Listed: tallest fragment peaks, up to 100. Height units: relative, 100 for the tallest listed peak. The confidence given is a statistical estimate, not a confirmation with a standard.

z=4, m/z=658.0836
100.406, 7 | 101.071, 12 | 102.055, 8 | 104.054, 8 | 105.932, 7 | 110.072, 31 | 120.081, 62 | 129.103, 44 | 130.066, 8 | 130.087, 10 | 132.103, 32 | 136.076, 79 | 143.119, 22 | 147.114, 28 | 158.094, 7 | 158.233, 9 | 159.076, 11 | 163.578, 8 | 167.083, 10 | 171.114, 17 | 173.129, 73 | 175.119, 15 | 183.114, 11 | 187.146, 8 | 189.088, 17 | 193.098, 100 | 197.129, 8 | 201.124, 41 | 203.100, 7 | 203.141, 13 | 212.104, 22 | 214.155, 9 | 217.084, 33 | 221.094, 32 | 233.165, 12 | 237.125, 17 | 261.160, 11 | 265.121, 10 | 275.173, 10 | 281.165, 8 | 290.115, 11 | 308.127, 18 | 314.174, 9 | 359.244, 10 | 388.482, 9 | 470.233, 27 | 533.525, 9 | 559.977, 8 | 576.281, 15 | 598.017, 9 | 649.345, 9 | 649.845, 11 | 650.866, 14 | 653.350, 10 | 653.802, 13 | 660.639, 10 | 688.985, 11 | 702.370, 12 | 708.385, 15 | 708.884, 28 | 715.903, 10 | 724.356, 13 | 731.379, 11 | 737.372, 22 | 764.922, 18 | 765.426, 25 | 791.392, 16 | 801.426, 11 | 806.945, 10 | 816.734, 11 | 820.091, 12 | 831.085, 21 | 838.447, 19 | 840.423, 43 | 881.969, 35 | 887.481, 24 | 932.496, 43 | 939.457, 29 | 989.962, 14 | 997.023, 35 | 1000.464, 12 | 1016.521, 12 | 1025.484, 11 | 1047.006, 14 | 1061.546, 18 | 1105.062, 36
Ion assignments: a2 (193.098), Imm-Y (136.076), Imm-F (120.081), y1-H2O (129.103), y16^2 (932.496), y19^2 (1105.062), y15^2 (881.969), y17^2 (997.023), b2 (221.094), y1 (147.114), y13^2+i (765.426), y14^2 (838.447), b3 (308.127), y13^2 (764.922), y18^2 (1061.546), y12^2 (708.385), y11^2 (650.866), Imm-Q (101.071), b3-H2O (290.115), y2 (275.173), y1-NH3 (130.087), Imm-E (102.055)
Sequences that fit:
- GYSLSEETSFLDEGKKELNQVQK | 0.99
Mods: none
Monoisotopic mass: 2628.2919 Da
Matched intensity: 40%
Cleavages seen: 13 of 22
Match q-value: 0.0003
Protein match: Chemotaxis protein (C3Y92_15875, A0A4P6HT67)
Stretches of unproven order: G1-Y2, E13-V21

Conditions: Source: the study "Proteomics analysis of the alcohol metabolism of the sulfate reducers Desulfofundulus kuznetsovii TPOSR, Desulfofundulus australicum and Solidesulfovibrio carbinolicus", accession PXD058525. The peptides result from digestion with trypsin. Setup: Orbitrap Exploris 480, HCD.